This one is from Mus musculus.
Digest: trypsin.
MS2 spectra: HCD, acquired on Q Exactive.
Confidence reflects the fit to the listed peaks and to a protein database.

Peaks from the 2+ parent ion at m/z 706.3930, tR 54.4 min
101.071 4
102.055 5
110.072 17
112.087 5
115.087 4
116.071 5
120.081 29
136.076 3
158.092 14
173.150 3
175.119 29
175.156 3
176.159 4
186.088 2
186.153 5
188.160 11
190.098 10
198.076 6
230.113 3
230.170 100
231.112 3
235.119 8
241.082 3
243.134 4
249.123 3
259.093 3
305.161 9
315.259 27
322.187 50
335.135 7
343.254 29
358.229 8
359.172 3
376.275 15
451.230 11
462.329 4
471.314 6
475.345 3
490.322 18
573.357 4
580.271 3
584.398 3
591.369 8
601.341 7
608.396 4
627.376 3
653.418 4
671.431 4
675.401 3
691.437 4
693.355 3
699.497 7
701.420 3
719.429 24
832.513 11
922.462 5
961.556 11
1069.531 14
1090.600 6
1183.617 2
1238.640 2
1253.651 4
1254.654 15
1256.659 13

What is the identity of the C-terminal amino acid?
Arginine (R)

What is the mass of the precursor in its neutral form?
1410.771 Da = 2 × (m/z − 1.00728).

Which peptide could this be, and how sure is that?
[+229.1629]-IFTQLEEFR, secure

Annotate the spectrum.
- y1, 175.119
- y2, 322.187
- y3, 451.230
- y4, 580.271
- y5, 693.355
- y7, 922.462
- y8, 1069.531
- b1, 343.254
- b2, 490.322
- b3, 591.369
- b4, 719.429
- b5, 832.513
- b6, 961.556
- b7, 1090.600
- y1-NH3, 158.092
- y2-NH3, 305.161
- b3-H2O, 573.357
- b4-H2O, 701.420
- a1, 315.259
- a2, 462.329
- a4, 691.437
- internal TQ, 230.113
- internal FT-H2O, 231.112
- internal EE-H2O, 241.082
- internal LE, 243.134
- internal FT, 249.123
- internal EE, 259.093
- immonium Q, 101.071
- immonium E, 102.055
- immonium R-NH3, 112.087
- immonium F, 120.081
- tag ion, 230.170

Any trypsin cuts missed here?
Missed cleavages: none.

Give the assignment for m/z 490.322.
The peak at m/z 490.322 is assigned to b2, which represents the first 2 residues (IF), charge 1+.

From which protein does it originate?
RNA helicase aquarius (Aqr, Q8CFQ3), residues 1008 to 1016.